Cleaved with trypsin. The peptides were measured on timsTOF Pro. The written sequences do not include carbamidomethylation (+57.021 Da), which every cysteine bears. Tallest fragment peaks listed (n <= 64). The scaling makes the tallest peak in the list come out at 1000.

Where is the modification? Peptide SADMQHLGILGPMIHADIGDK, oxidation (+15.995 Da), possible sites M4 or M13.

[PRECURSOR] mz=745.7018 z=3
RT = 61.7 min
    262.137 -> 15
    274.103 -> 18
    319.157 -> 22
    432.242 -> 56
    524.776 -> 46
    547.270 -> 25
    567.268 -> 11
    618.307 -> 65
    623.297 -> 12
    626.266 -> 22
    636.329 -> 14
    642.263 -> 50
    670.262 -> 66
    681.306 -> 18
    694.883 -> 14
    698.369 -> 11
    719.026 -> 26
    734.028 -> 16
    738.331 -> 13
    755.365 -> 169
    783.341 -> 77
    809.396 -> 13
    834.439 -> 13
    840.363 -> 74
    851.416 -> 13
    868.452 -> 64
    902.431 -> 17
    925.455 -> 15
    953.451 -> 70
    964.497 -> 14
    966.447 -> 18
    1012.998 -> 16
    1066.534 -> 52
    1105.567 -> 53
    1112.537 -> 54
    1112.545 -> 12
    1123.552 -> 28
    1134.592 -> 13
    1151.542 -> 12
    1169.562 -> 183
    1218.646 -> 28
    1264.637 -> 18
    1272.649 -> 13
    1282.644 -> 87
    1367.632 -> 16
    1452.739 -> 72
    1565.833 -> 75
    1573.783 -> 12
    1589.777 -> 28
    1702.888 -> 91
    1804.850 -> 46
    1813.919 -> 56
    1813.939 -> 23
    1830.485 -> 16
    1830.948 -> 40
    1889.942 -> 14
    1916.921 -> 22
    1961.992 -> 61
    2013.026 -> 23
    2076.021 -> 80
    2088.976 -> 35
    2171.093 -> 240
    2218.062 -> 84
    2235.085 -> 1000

A fit to y11 at 1169.562, y12 at 1282.644 and y16 at 1702.888 is obtained with M13 and not with M4. The site turns out to be M13: SADMQHLGILGPM(ox)IHADIGDK.

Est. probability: 99%
Fragment ions: p at 2235.085, y11 at 1169.562, y7 at 755.365, y16 at 1702.888, y12 at 1282.644, b7 at 783.341, y15 at 1565.833, b8 at 840.363, y14 at 1452.739, b9 at 953.451, b6 at 670.262, y6 at 618.307, y8 at 868.452, y18 at 1961.992, y4 at 432.242, y17-NH3 at 1813.919, y10 at 1112.537, y11-CH4SO at 1105.567, b10 at 1066.534, a6 at 642.263, y17 at 1830.948, b20 at 2088.976, b11 at 1123.552, y12-CH4SO at 1218.646, y5 at 547.270, y19-CH4SO at 2013.026, b18 at 1916.921, y3 at 319.157, b3 at 274.103, y12-H2O at 1264.637, b17++ at 902.431, b13 at 1367.632, a9 at 925.455, y2 at 262.137, y7-NH3 at 738.331, y8-NH3 at 851.416, b15++ at 809.396, y11-H2O at 1151.542, y13++ at 698.369